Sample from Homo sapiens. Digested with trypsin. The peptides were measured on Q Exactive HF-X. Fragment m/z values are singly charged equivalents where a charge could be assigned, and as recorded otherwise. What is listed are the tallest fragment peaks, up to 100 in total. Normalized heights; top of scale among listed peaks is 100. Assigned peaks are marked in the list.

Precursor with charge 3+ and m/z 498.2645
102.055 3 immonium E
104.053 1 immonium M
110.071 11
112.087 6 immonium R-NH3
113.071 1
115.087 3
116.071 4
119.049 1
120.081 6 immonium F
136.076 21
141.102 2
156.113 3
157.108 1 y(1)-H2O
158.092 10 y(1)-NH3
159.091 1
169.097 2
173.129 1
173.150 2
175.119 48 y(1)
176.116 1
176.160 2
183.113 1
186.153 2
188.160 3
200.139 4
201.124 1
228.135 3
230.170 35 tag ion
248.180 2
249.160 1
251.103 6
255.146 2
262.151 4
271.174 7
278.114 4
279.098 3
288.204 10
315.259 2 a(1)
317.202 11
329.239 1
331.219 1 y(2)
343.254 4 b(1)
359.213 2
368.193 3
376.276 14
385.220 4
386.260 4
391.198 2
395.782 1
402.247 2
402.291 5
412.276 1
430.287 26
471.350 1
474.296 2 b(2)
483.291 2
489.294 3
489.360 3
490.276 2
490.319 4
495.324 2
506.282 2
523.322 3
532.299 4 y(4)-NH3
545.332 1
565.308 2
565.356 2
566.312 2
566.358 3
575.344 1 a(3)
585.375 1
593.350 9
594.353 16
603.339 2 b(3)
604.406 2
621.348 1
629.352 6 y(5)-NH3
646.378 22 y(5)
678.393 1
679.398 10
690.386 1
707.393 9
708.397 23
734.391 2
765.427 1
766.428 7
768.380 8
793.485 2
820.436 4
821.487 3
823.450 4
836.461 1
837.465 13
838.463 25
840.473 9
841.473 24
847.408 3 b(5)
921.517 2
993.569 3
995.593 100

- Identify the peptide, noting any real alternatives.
  (tmt)-LMEEDPAFRR
ID confidence: 98%
Alternatives: none found

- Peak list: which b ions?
  b1, b2, b3 and b5.

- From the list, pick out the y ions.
  y1, y2 and y5.